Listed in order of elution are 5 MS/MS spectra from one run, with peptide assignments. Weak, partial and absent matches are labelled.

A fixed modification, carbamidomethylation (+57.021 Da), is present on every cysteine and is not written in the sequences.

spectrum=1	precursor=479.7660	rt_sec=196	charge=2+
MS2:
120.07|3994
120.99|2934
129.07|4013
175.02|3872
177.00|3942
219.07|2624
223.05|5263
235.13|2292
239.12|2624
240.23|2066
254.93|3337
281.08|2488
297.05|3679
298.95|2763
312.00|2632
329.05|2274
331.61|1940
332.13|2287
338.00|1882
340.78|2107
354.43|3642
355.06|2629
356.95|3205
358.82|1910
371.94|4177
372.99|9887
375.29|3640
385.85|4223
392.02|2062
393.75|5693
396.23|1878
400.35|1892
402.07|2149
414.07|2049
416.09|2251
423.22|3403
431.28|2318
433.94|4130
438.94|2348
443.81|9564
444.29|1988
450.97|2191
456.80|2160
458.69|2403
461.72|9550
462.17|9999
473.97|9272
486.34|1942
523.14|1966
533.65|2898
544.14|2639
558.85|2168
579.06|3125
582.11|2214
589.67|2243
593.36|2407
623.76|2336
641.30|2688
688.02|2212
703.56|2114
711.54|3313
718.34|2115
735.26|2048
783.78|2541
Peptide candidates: no reliable match
Observed mass: 957.517 Da

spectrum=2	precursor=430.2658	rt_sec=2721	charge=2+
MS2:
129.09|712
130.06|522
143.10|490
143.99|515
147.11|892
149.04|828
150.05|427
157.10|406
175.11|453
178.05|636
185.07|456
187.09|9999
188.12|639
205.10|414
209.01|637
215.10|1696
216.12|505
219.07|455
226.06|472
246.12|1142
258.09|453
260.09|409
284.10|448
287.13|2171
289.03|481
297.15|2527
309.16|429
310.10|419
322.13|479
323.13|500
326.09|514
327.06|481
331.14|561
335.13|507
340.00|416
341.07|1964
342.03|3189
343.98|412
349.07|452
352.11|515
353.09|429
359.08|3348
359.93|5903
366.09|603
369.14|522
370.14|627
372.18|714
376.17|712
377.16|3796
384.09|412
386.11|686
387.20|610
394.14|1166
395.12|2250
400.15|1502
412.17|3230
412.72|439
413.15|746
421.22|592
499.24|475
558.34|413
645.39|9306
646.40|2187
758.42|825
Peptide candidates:
* TLSQAIVK (confidence 95%)
Backbone bonds with an ion: 6 of 7; Observed mass: 858.517 Da
Fragment matches: 147.11 -> y1 | 246.12 -> y2 | 359.08 -> y3 | 558.34 -> y5 | 645.39 -> y6 | 758.42 -> y7 | 215.10 -> b2 | 129.09 -> y1-H2O | 284.10 -> b3-H2O | 412.17 -> b4-H2O | 187.09 -> a2 | 646.40 -> y6 M+1

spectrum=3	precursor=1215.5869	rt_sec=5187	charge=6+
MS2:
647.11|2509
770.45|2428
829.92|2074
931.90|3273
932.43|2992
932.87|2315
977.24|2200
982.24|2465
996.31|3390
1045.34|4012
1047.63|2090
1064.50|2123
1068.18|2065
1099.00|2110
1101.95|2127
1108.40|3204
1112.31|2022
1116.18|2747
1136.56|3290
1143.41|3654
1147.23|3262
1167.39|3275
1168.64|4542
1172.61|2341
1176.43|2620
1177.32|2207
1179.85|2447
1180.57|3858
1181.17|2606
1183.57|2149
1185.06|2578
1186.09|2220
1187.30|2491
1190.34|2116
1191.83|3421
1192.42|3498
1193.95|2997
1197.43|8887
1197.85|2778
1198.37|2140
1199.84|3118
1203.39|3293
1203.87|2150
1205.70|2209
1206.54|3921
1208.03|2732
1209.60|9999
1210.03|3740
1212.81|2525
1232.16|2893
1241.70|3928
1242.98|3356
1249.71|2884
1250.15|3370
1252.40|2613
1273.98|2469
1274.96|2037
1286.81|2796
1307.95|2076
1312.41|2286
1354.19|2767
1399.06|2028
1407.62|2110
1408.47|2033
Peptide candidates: no reliable match
Observed mass: 7287.478 Da

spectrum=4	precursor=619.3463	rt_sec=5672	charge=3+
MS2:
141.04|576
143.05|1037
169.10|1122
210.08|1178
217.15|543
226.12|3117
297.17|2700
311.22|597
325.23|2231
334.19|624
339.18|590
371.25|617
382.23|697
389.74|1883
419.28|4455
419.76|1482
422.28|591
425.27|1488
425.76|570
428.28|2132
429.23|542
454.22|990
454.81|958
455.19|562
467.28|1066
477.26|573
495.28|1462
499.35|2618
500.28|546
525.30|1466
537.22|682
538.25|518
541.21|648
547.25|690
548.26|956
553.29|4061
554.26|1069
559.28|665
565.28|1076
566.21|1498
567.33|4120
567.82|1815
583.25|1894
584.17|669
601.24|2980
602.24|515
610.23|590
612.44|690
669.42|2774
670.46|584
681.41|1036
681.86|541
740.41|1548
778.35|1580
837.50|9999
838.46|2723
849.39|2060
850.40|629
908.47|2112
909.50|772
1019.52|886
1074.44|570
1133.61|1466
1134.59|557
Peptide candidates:
* GIPAGVPMPQAPAGLAGPVR (confidence 99%)
Backbone bonds with an ion: 11 of 19; Observed mass: 1855.017 Da
Fragment matches: 371.25 -> y3 | 428.28 -> y4 | 499.35 -> y5 | 612.44 -> y6 | 669.42 -> y7 | 740.41 -> y8 | 837.50 -> y9 | 419.28 -> y9++ | 908.47 -> y10 | 454.81 -> y10++ | 1133.61 -> y12 | 567.33 -> y12++ | 681.41 -> y14++ | 339.18 -> b4 | 495.28 -> b6 | 1019.52 -> b11 | 477.26 -> b6-H2O | 143.05 -> a2 | 311.22 -> a4 | 467.28 -> a6 | 429.23 -> y4 M+1 | 500.28 -> y5 M+1 | 838.46 -> y9 M+1 | 909.50 -> y10 M+1 | 1134.59 -> y12 M+1

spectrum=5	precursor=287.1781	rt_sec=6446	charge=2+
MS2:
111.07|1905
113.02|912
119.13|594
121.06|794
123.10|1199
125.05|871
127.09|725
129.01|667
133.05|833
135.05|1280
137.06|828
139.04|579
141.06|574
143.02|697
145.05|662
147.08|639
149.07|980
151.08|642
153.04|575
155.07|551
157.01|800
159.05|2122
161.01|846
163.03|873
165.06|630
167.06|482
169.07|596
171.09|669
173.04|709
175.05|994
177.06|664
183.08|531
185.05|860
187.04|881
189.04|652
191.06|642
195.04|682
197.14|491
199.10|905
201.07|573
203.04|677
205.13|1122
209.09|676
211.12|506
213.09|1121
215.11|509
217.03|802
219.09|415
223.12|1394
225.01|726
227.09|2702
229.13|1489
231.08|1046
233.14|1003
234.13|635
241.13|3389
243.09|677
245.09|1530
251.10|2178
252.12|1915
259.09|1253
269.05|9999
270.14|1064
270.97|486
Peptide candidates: no reliable match
Observed mass: 572.342 Da

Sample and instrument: The material is from Homo sapiens. The proteins had been digested by trypsin. How were the spectra acquired? On Orbitrap Fusion Lumos, using HCD. MS2 resolution: low (0.5 m/z tolerance).